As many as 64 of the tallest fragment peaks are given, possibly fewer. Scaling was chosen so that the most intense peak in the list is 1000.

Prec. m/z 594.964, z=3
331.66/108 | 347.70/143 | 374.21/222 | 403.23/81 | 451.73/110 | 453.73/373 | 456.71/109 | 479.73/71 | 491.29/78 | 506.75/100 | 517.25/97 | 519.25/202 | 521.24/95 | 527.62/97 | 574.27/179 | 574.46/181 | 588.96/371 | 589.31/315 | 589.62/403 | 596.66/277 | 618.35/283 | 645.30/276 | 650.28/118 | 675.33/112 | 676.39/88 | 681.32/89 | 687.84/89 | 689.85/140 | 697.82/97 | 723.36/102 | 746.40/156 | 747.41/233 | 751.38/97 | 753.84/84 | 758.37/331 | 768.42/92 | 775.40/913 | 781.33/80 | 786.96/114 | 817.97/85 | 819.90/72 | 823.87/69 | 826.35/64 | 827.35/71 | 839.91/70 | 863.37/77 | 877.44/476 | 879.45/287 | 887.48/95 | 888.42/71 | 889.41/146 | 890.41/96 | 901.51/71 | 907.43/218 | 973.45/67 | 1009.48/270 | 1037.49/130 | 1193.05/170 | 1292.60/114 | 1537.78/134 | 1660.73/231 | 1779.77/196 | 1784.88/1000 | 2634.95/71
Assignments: b6 775.40, y6 877.44, b7++ 453.73, prec-H2O+++ 588.96, b6-NH3 758.37, y4 618.35, a6 747.41, b8++ 519.25, b9-H2O++ 574.27, y5 746.40, b7-NH3 889.41, b8 1037.49, b5++ 331.66, b7-H2O 888.42
ID: QKEFELMMQQKEK[hydroxyisobutyryl] - 25%; alternatively QKEFELMMQQK[hydroxyisobutyryl]EK - 15%
The peaks do not settle the modification site.
Observed mass: 1781.870 Da

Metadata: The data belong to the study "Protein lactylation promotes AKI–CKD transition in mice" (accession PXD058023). Organism of origin: Mus musculus. Sample conditions: material: kidney. The proteins underwent trypsin digestion. Instrument for these spectra: timsTOF Pro. Fragment peaks have been charge-reduced to 1+ wherever their charge could be determined.